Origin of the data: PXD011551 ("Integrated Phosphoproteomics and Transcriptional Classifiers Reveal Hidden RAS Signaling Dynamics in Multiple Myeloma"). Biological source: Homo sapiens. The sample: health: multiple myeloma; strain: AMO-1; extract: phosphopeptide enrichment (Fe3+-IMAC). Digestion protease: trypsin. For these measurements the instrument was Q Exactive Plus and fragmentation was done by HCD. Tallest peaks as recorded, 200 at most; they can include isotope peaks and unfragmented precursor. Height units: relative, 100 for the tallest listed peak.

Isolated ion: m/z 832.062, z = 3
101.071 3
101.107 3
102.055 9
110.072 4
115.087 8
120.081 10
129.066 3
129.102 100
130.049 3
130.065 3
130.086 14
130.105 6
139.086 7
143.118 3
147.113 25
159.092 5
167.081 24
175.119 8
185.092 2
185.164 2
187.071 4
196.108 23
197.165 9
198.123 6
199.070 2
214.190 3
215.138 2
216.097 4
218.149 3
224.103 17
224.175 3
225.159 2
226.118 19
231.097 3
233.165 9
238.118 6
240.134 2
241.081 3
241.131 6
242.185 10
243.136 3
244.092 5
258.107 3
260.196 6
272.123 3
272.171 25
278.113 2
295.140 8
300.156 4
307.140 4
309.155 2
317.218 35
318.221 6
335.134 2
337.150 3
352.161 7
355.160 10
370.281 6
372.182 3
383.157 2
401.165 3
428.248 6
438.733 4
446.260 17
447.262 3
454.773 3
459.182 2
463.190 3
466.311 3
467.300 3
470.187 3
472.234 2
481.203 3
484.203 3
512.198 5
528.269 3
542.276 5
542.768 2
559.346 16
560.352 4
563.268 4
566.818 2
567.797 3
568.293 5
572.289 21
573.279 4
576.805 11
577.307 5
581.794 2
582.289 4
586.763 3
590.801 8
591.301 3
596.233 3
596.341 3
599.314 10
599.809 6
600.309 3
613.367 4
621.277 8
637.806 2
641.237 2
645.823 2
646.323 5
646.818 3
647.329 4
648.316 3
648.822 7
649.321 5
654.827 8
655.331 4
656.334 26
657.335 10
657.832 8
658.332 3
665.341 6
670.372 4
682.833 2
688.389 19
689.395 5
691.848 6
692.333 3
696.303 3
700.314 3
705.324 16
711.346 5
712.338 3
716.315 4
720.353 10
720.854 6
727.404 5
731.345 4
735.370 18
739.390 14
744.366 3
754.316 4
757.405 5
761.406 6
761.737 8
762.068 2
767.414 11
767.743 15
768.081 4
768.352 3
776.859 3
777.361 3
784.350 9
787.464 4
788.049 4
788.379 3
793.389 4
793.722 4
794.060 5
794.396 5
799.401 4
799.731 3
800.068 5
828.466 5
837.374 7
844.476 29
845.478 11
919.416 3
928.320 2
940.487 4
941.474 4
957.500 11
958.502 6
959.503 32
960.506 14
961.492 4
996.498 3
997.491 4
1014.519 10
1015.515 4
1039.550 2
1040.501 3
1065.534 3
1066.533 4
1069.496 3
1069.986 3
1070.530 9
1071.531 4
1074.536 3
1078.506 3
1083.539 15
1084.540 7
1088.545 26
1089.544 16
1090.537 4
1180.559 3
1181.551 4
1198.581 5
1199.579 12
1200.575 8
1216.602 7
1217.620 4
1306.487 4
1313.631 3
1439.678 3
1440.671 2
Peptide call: KIKNENTEGS(+79.97)PQEDGVELEGLK (confident)
Share of listed intensity explained: 47%; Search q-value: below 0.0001; From protein: DNA topoisomerase 2-alpha (TOP2A, P11388); Residues: 1238-1259; Taxon: Homo sapiens; Observed mass: 2493.164 Da; Residues the ladder does not order: K1-I2, N4-E5, T7-E8, S10-P11, G15-V16
Identified fragments: 147.11 y1 | 260.20 y2 | 317.22 y3 | 446.26 y4 | 559.35 y5 | 688.39 y6 | 844.48 y8 | 959.50 y9 | 1088.55 y10 | 1216.60 y11 | 242.19 b2 | 370.28 b3 | 613.37 b5 | 727.40 b6 | 957.50 b8 | 1014.52 b9 | 129.10 y1-H2O | 130.09 y1-NH3 | 428.25 y4-H2O | 670.37 y6-H2O | 1070.53 y10-H2O | 1199.58 y11-NH3 | 648.82 y12-NH3^2 | 691.85 y13-H3PO4^2 | 720.35 y14-H3PO4^2 | 224.18 b2-H2O | 225.16 b2-NH3 | 466.31 b4-H2O | 467.30 b4-NH3 | 596.34 b5-NH3 | 997.49 b9-NH3 | 1083.54 b10-H3PO4 | 542.28 b10-H3PO4^2 | 590.80 b11-H3PO4^2 | 654.83 b12-H3PO4^2 | 776.86 b14-H3PO4^2 | 1040.50 b19-H3PO4^2 | 101.11 a1 | 214.19 a2 | 799.40 precursor-H3PO4^3 | 272.12 internal-DGV | 300.16 internal-LEG | 337.15 internal-PQE-H2O | 355.16 internal-PQE | 401.17 internal-EDGV | 459.18 internal-NENT | 470.19 internal-PQED | 101.07 imm Q | 102.06 imm E | 318.22 y3 iso1 | 447.26 y4 iso1 | 560.35 y5 iso1 | 591.30 b11-H3PO4^2 iso1 | 649.32 y12-NH3^2 iso1 | 655.33 b12-H3PO4^2 iso1 | 689.40 y6 iso1 | 720.85 y14-H3PO4^2 iso1 | 777.36 b14-H3PO4^2 iso1 | 799.73 precursor-H3PO4^3 iso1 | 800.07 precursor-H3PO4^3 iso2 | 845.48 y8 iso1 | 958.50 b8 iso1 | 960.51 y9 iso1 | 1015.52 b9 iso1 | 1071.53 y10-H2O iso1 | 1084.54 b10-H3PO4 iso1 | 1089.54 y10 iso1 | 1200.58 y11-NH3 iso1